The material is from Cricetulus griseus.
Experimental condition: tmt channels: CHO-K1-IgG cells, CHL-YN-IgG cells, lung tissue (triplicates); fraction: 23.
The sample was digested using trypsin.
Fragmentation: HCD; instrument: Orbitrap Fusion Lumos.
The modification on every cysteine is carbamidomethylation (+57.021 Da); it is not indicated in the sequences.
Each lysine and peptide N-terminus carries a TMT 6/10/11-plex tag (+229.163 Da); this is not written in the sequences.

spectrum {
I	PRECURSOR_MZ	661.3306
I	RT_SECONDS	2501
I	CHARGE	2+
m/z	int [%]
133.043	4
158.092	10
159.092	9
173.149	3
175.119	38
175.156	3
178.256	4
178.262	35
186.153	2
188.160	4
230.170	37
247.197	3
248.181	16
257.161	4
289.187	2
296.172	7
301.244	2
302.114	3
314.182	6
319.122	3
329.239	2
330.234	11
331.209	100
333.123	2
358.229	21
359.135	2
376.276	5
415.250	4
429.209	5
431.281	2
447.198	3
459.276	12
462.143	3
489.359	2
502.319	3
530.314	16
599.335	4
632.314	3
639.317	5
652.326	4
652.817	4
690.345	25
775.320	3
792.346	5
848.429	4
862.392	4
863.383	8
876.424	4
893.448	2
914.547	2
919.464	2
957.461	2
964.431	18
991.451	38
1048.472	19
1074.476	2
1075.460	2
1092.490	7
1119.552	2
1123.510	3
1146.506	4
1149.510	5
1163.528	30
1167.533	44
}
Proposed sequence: QTACWDGVR, 99%
PTMs: only the fixed ones
Elemental formula: C53[13C]4H89N16[15N]O17S
Monoisotopic mass: 1320.6448 Da
Precursor error: +1.4 ppm
Backbone bonds with an ion: 8 of 8
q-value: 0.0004
Peaks accounted for: 331.209: y3, 991.451: b6, 175.119: y1, 230.170: tag ion, 690.345: b4, 358.229: b1, 1048.472: b7, 964.431: y8, 530.314: b3, 459.276: b2, 330.234: a1, 158.092: y1-NH3, 159.092: imm. W, 863.383: y7, 314.182: y3-NH3, 429.209: y4-NH3, 792.346: y6, 876.424: b5, 652.326: p-H2O++, 848.429: a5, 133.043: imm. C(cam), 257.161: y2-NH3, 652.817: p-NH3++, 775.320: y6-NH3, 462.143: internal-CWD, 502.319: a3, 632.314: y5, 302.114: internal-WD, 333.123: internal-TAC, 359.135: internal-WDG, 431.281: a2